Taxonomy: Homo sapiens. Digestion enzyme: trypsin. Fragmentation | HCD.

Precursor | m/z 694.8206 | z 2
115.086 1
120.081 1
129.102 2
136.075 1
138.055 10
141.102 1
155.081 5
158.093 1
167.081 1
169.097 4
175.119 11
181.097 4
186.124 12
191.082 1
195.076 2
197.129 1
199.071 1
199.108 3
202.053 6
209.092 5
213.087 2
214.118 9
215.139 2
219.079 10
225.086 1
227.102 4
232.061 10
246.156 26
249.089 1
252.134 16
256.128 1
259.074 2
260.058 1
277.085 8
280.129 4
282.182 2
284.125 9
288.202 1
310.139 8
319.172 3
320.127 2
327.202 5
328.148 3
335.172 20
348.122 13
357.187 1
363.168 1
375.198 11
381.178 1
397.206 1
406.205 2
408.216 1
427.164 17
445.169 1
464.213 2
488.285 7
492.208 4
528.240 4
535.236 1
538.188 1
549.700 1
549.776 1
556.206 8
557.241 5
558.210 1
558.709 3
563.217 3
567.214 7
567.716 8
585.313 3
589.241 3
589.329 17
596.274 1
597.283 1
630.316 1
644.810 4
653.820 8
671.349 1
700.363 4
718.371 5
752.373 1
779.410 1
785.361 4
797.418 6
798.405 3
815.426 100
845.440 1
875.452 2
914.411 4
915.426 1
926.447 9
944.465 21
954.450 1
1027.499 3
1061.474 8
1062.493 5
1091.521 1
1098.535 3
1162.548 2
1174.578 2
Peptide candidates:
1. EPAM[Oxidation]EPETLEAR	almost certain, 99%
Modifications: oxidation on M4
Molecular formula: C57H93N15O23S
Theoretical neutral mass: 1387.6289 Da
Bonds covered: 9 of 11
Protein match: ADP-ribosylation factor-binding protein GGA1 (GGA1, Q9UJY5)
Organism: Homo sapiens
Neutral mass: 1387.627 Da
Fragment ions:
141.102  int(PA-CO)
158.093  y1-NH3
169.097  int(PA)
175.119  y1
197.129  int(TL-H2O)
199.108  a2
209.092  b2-H2O
215.139  int(TL)
219.079  int(AM[Oxidation])
227.102  b2
246.156  y2
249.089  int(M[Oxidation]E-CO)
259.074  int(M[Oxidation]E-H2O)
277.085  int(M[Oxidation]E)
280.129  b3-H2O
310.139  int(PET-H2O)
328.148  int(PET)
348.122  int(AM[Oxidation]E)
357.187  y3-H2O
375.198  y3
381.178  b4-CH4SO
408.216  y7(2+)
427.164  b4-H2O
488.285  y4
556.206  b5-H2O
589.329  y5
700.363  y6-H2O
718.371  y6
797.418  y7-H2O
798.405  y7-NH3
815.426  y7
944.465  y8
1027.499  y9-CH4SO
1098.535  y10-CH4SO
1162.548  y10